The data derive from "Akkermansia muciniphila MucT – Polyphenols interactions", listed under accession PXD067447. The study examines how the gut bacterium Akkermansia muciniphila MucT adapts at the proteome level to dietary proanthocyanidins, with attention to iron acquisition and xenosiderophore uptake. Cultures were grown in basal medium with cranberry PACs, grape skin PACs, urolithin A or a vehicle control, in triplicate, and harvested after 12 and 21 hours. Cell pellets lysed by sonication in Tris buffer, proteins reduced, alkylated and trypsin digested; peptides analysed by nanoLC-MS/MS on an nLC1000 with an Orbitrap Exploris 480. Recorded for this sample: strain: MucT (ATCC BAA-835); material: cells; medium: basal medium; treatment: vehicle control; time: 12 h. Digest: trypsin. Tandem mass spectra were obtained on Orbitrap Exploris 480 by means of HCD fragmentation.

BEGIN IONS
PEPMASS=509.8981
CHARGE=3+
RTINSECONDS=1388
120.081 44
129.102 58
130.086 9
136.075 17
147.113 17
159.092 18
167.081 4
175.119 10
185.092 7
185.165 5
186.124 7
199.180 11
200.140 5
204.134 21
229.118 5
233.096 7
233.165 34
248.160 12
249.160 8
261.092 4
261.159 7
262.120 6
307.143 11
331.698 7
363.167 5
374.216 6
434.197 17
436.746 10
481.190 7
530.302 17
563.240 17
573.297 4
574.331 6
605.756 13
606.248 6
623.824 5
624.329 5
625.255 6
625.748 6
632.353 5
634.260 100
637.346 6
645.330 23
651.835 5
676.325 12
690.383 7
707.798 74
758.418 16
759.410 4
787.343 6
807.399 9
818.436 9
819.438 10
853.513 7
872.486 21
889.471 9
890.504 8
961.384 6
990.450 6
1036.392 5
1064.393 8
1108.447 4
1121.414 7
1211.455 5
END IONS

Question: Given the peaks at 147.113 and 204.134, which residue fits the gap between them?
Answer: The two peaks differ by 57.021; this matches glycine (G), residue mass 57.021.

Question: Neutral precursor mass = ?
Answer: From (m/z − 1.00728) × 3 we get 1526.672 Da.

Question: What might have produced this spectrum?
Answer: IFGPTRDMECACGK 0.99

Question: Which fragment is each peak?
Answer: 120.081 Imm-F; 129.102 y1-H2O; 130.086 y1-NH3; 147.113 y1; 186.124 y2-H2O; 204.134 y2; 233.096 internal ME-CO; 233.165 a2; 261.092 internal ME; 261.159 b2; 307.143 y3; 481.190 y5; 605.756 y11(2+); 625.255 y12-H2O(2+); 625.748 y12-NH3(2+); 634.260 y12(2+); 707.798 y13(2+)
Probable second peptide in the scan: LLAKIDAQLESGDR, charge 3, m/z 510.28; its peaks: 175.119 y1; 434.197 y4; 563.240 y5; 676.325 y6; 853.513 b8; 990.450 y9